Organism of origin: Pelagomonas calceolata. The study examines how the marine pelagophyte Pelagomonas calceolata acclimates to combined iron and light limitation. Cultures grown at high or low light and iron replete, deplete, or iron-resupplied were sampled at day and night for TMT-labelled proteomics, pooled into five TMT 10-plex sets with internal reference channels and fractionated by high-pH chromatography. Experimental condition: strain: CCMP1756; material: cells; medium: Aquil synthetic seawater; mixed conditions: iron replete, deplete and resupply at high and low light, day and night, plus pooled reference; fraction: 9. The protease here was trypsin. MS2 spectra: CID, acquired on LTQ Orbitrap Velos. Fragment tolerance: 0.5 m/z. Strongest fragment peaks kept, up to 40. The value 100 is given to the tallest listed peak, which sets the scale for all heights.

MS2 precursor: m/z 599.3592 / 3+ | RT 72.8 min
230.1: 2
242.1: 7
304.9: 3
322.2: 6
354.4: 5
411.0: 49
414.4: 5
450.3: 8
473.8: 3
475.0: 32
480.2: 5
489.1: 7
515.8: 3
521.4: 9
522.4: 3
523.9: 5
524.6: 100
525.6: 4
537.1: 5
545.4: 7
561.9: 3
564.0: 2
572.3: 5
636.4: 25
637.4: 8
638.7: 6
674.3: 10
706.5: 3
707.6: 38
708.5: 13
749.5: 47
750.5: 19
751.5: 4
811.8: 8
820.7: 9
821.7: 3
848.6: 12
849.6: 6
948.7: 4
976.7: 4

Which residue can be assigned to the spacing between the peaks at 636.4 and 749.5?
For a gap of 113.1, the match is leucine or isoleucine (L/I), with residue mass 113.1.

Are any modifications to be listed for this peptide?
Affirmative: a TMT 6/10/11-plex tag on the N-terminus.

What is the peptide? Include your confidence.
(tmt)-LAPPVLQVIDAQFR
Certainty: secure, 99%
Lower-ranked matches: n/a

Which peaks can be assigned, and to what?
y_2	322.2
y_3	450.3
y_4	521.4
y_5	636.4
y_6	749.5
y_7	848.6
y_8	976.7
y_9^2	545.4
b_2	414.4
b_5	707.6
b_6	820.7
b_6^2	411.0
b_7	948.7
b_7^2	475.0
b_8^2	524.6
b_10^2	638.7
b_11^2	674.3
b_13^2	811.8
y_4 M+1	522.4
y_5 M+1	637.4
b_5 M+1	708.5
y_6 M+1	750.5
b_6 M+1	821.7
y_7 M+1	849.6